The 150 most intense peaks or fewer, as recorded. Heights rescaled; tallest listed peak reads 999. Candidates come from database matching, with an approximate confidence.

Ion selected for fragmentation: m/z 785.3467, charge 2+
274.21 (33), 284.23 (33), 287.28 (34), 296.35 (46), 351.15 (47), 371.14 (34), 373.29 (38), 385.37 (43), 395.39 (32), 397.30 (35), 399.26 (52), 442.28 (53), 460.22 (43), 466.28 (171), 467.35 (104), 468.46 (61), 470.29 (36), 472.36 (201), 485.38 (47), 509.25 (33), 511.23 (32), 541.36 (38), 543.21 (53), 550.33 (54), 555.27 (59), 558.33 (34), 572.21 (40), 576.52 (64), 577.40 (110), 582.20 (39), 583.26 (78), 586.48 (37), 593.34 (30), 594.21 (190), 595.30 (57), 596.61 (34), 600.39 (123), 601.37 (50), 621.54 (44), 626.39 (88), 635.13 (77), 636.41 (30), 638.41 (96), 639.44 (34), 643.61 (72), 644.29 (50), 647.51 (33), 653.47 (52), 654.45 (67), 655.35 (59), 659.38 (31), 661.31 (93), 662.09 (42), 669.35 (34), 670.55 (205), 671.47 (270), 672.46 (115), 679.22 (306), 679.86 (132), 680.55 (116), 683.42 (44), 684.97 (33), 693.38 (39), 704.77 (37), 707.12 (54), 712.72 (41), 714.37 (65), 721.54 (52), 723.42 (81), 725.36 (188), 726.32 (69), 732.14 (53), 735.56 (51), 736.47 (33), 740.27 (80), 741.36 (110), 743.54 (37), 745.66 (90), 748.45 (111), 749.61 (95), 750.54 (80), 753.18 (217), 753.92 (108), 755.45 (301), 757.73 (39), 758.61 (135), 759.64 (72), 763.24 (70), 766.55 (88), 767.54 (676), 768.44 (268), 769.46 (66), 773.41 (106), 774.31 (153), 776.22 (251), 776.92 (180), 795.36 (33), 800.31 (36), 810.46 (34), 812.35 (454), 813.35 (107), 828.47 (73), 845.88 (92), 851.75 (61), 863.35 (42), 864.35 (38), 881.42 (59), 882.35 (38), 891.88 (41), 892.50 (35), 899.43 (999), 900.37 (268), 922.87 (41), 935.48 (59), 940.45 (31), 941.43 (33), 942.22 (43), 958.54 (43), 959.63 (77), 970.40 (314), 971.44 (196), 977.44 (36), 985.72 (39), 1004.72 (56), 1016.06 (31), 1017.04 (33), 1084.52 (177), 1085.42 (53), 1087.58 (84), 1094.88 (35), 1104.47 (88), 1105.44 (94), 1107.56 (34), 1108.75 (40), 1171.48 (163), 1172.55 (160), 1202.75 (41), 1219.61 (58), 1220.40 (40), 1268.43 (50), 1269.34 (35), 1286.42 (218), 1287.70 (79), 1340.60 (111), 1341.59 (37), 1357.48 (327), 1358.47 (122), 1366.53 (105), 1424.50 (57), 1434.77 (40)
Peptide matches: {"VIADSNASSMQDM[+15.9949]GK": "99%"}
Formula: C61H104N18O26S2
Error: -1.4 ppm
Intensity explained: 45%
Bond coverage: 12 of 14
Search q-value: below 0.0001
Order not fixed by the main ion series: V1-I2, G14-K15
Fragment ions: 284.23 (b3), 351.15 (y3), 399.26 (b4), 466.28 (y4), 583.26 (b6-NH3), 594.21 (y5), 595.30 (y5 13C), 600.39 (b6), 601.37 (b6 13C), 653.47 (b7-H2O), 654.45 (b7-NH3), 671.47 (b7), 672.46 (b7 13C), 679.22 (y13++), 725.36 (y6), 726.32 (y6 13C), 741.36 (b8-NH3), 776.22 (parent-H2O++), 795.36 (y7-NH3), 812.35 (y7), 813.35 (y7 13C), 828.47 (b9-NH3), 881.42 (y8-H2O), 899.43 (y8), 900.37 (y8 13C), 958.54 (b10-H2O), 970.40 (y9), 971.44 (y9 13C), 1084.52 (y10), 1085.42 (y10 13C), 1087.58 (b11-NH3), 1104.47 (b11), 1171.48 (y11), 1219.61 (b12), 1286.42 (y12), 1340.60 (y13-NH3), 1341.59 (y13-NH3 13C), 1357.48 (y13), 1358.47 (y13 13C), 1366.53 (b13)

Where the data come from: Organisms in this study: Bathymodiolus thermophilus and Bathymodiolus azoricus. Digest: trypsin. The fragment scans are low resolution (about ±0.5 m/z).